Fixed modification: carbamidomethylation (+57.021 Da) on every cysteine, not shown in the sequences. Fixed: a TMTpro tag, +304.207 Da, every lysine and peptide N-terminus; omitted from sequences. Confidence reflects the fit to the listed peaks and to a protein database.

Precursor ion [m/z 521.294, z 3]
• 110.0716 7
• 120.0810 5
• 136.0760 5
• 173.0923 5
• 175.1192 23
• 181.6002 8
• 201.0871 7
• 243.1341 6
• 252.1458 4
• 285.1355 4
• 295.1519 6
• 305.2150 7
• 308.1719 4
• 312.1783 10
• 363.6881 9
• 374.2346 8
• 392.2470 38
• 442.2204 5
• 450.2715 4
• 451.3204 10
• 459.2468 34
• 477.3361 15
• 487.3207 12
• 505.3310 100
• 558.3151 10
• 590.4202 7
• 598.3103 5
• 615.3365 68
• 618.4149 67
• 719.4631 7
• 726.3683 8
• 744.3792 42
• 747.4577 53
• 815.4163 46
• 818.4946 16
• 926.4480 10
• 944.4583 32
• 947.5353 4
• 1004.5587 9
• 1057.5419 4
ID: SILEAEGVFHR
Certainty: very strong
Modifications: only the fixed ones | Chemical formula: C64[13C]7H113N17[15N]2O20 | Theoretical neutral mass: 1560.8585 Da | Matched intensity: 95% | Backbone bonds with an ion: 10 of 10 | Protein: CD109 antigen (Cd109, Q8R422) | Protein positions: 71-81 | Taxon: Mus musculus
What each peak is: b2 (505.33); y5 (615.34); b3 (618.41); b4 (747.46); y7 (815.42); y6 (744.38); b1 (392.25); y3 (459.25); y8 (944.46); y1 (175.12); b5 (818.49); a2 (477.34); b2-H2O (487.32); y8-H2O (926.45); y2 (312.18); y4 (558.32); b7 (1004.56); y6-H2O++ (363.69); y6-H2O (726.37); cleaved tag (305.22); a3 (590.42); immonium H (110.07); EA internal (201.09); a4 (719.46); LE internal (243.13); y2-NH3 (295.15); y3-NH3 (442.22); immonium F (120.08); y5-NH3 (598.31); EA-CO internal (173.09); y5++ (308.17); FH internal (285.14); b6 (947.54); y9 (1057.54)

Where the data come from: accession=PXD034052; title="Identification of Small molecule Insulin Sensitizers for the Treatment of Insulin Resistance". organism=Mus musculus. Sample details: multiplex: pooled TMTpro-16plex channels of mixed experimental conditions. Digestion: trypsin. Mass spectrometer Orbitrap Eclipse, fragmentation HCD.